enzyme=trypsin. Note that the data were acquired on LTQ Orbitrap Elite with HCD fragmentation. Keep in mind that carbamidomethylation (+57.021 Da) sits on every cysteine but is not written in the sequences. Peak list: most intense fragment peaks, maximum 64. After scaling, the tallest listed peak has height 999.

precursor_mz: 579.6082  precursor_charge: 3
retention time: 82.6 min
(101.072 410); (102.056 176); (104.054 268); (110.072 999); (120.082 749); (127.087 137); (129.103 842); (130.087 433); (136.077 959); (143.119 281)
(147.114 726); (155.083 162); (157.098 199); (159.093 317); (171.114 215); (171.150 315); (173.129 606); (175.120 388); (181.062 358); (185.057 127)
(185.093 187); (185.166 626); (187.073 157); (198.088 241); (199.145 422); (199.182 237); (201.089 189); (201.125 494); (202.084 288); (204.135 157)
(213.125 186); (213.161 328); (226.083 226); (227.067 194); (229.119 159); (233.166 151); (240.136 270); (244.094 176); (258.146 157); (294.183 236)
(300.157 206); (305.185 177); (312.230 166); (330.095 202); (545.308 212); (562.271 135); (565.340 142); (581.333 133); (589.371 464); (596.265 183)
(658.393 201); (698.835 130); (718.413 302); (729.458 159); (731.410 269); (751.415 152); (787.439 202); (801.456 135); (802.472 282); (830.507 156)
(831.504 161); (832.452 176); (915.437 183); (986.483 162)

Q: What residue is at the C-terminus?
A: K = lysine.

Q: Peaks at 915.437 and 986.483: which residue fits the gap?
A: The separation is 71.046, consistent with alanine (A) at residue mass 71.037.

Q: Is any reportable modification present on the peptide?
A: No.

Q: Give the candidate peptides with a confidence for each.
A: QDPSSVHASWNAYFK (confidence 99%)

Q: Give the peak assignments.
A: 110.072 is imm. H, 136.077 is imm. Y, 129.103 is y(1)-H2O, 120.082 is imm. F, 147.114 is y(1), 130.087 is y(1)-NH3, 101.072 is a(1), 159.093 is imm. W, 294.183 is y(2), 226.083 is b(2)-H2O, 227.067 is b(2)-NH3, 915.437 is y(7), 596.265 is b(6)-H2O, 244.094 is b(2), 986.483 is y(8), 562.271 is y(9)++, 698.835 is y(12)++